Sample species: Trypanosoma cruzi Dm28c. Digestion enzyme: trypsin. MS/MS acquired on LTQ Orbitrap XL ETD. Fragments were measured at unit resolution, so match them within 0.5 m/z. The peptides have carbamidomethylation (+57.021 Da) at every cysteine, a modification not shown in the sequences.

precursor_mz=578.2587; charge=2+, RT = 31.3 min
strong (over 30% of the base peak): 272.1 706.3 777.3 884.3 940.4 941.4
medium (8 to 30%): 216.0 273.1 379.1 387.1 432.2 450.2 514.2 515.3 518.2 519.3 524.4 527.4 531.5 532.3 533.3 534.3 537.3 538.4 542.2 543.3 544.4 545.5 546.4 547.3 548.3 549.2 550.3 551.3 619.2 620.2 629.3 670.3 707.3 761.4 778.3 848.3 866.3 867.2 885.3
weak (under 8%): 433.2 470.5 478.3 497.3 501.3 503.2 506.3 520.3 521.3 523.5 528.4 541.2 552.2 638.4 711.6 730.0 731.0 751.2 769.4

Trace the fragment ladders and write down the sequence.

Neutral mass 1154.503 Da (precursor m/z 578.2587, 2+).

From a start of water plus a proton (19.018), the y ions read from the C-terminal end:
y2 272.1: +253.1 = a gap, perhaps P + R
y3 387.1: +115.0 = D
y4 518.2: +131.1 = M
y5 619.2: +101.0 = T
y6 706.3: +87.1 = S
y7 777.3: +71.0 = A
y8 940.4: +163.1 = Y
Gap between the last y ion and the whole peptide (MH+): 215.1 = a gap, perhaps K/Q + S, or N + T

b-ion ladder, read starting at the N-terminus, from a single proton (1.007):
b2 216.0: +215.0 = a gap, perhaps K/Q + S, or N + T
b3 379.1: +163.1 = Y
b4 450.2: +71.1 = A
b6 638.4: +188.2 = a gap, perhaps G + M, or S + T
b7 769.4: +131.0 = M
b8 884.3: +114.9 = D
Gap from the last b ion to MH+ - H2O: 253.2 = a gap, perhaps P + R

Reading, N- to C-terminus: [215.0]YASTMD[253.1] (unresolved stretches are given as masses).

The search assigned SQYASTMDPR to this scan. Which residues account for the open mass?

The gap of 215.0 is SQ, calculated 215.091.
The gap of 253.1 is PR, calculated 253.154.
Total: 1154.503 Da calculated, 1154.503 Da from the precursor.

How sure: 99%
Assigned peaks:
mz,ion
272.1,y2
940.4,y8
706.3,y6
777.3,y7
884.3,b8
941.4,y8 iso1
379.1,b3
216.0,b2
450.2,b4
619.2,y5
518.2,y4
885.3,b8 iso1
778.3,y7 iso1
707.3,y6 iso1
387.1,y3
866.3,b8-18
432.2,b4-18
769.4,b7
751.2,b7-18
638.4,b6